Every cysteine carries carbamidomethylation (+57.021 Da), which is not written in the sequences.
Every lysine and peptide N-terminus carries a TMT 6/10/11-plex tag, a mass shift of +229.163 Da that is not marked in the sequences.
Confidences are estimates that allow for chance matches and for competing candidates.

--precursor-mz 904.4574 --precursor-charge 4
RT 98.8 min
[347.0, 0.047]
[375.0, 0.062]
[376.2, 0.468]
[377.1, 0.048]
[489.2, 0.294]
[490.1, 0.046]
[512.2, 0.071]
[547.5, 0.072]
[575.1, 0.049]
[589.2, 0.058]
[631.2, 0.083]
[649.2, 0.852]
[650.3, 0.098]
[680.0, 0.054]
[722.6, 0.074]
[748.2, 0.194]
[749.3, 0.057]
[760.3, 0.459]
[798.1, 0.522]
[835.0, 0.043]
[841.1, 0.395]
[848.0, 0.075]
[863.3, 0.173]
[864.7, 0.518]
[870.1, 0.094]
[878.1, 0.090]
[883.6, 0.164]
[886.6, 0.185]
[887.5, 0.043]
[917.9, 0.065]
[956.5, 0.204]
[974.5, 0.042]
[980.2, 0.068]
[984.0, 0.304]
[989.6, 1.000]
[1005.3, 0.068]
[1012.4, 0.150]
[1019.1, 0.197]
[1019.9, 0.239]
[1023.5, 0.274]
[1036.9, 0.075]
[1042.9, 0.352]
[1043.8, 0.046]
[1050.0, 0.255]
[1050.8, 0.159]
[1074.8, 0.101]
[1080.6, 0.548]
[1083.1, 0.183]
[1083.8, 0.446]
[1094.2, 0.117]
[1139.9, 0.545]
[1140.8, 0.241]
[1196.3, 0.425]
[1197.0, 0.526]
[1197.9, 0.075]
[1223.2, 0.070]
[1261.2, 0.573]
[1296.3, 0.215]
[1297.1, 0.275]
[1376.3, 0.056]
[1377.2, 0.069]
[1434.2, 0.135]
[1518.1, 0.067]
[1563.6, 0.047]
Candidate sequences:
1) GAELSEENSEGGLHVDLAQIIEACDVCLK (99%)
Calculated mass: 3613.8010 Da
Share of listed intensity explained: 45%
Cleavages seen: 13 of 28
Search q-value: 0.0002
Observed mass: 3613.800 Da
Residues whose order the peaks leave open: G1-V15, D16-L17
What each peak is:
- y1, 376.2
- y2, 489.2
- y3, 649.2
- y4, 748.2
- y5, 863.3
- y6, 1023.5
- y6++, 512.2
- y7, 1094.2
- b15++, 870.1
- b17++, 984.0
- b18++, 1019.9
- b19++, 1083.8
- b20++, 1139.9
- b21++, 1197.0
- b22++, 1261.2
- b23++, 1297.1
- b25++, 1434.2
- b27++, 1563.6
- y3-H2O, 631.2
- y6-H2O, 1005.3
- b19-H2O++ or b19-NH3++, 1074.8
- y1 M+1, 377.1
- y2 M+1, 490.1
- y3 M+1, 650.3
- y4 M+1, 749.3

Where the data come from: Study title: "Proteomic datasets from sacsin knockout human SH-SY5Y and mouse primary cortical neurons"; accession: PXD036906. Biological source: Mus musculus. Protease: trypsin. Precursor fragmentation: CID. Fragment m/z values are accurate only to about 0.5.